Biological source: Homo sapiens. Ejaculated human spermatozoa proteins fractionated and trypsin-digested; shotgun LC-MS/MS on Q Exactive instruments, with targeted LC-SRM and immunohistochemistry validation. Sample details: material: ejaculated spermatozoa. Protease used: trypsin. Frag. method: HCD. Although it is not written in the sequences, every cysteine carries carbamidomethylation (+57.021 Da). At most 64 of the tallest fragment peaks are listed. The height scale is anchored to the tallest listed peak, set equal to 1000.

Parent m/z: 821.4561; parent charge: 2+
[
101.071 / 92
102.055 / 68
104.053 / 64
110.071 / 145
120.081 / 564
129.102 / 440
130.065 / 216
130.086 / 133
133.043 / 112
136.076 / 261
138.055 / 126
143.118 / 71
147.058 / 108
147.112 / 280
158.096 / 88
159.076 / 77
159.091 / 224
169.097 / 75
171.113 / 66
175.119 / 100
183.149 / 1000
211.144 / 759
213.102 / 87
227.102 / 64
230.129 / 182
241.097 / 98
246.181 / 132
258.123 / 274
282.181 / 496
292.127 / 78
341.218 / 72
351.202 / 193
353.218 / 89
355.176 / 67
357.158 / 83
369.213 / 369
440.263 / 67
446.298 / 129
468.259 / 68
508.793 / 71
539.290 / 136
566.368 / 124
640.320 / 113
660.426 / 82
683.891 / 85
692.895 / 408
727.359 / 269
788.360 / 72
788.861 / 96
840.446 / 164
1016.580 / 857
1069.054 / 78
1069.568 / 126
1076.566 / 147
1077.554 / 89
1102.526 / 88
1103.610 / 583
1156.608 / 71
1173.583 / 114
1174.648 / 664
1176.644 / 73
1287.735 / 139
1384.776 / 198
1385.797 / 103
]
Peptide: WAPLASPMQTLSIVK
Chance of being right: 99%
Molecular formula: C76H124N18O20S | Monoisotopic mass: 1640.8960 Da | Precursor error: +1.0 ppm | Explained intensity: 50% | Backbone bonds with an ion: 9 of 14 | From protein: Maestro heat-like repeat-containing protein family member 2B (MROH2B, Q7Z745) | Protein's organism: Homo sapiens | Precursor neutral mass: 1640.898 Da | Residues the ladder does not order: W1-A2, P7-Q9, T10-L11, S12-I13
Annotated peaks: 147.11: y1 +K, 246.18: y2 +V, 446.30: y4 +SI, 660.43: y6 +TL, 1016.58: y9 +PMQ, 508.79: y9^2, 1103.61: y10 +S, 1174.65: y11 +A, 1287.74: y12 +L, 1384.78: y13 +P, 692.90: y13^2, 258.12: b2 +WA, 355.18: b3 +P, 468.26: b4 +L, 129.10: y1-18, 130.09: y1-17, 683.89: y13-18^2, 230.13: a2, 440.26: a4, 282.18: int APL, 353.22: int APLA, 357.16: int PMQ, 369.21: int PLAS, 101.07: Imm-Q, 104.05: Imm-M, 159.09: Imm-W